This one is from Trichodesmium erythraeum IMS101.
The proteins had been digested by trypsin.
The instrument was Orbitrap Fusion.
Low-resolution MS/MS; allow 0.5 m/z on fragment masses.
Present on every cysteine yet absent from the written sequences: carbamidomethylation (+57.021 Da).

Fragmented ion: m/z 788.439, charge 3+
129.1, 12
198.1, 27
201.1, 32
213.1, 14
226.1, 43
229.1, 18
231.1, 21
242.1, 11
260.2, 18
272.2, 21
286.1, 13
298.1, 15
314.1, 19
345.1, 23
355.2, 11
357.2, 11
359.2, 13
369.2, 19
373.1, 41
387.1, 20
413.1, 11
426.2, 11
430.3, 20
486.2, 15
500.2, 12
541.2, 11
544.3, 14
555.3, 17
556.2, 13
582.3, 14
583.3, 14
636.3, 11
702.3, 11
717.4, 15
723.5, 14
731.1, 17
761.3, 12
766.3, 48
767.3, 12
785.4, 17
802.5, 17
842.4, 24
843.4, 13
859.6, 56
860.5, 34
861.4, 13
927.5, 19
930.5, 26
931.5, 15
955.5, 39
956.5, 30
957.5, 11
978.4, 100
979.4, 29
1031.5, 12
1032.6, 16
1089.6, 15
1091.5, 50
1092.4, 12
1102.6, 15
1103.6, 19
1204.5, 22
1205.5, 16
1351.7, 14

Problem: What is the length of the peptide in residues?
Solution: It contains 23 residues.

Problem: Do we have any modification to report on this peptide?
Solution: No, none to report.

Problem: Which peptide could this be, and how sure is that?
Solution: KLLAETEGIFTETAGGTTIAVLK, 0.99

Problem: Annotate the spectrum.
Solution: [(129.1, "y1-H2O"), (242.1, "b2"), (260.2, "y2"), (272.2, "y5(2+)"), (355.2, "b3"), (359.2, "y3"), (373.1, "y7(2+)"), (426.2, "b4"), (430.3, "y4"), (555.3, "b5"), (717.4, "b13(2+)"), (761.3, "y15(2+)"), (785.4, "b7"), (802.5, "y8"), (842.4, "b8"), (843.4, "b8 13C"), (859.6, "y9"), (927.5, "a9"), (930.5, "y10"), (931.5, "y10 13C"), (955.5, "b9"), (956.5, "b9 13C"), (1031.5, "y11"), (1102.6, "b10")]

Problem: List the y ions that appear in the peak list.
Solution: y2, y3, y4, y5, y7, y8, y9, y10, y11 and y15.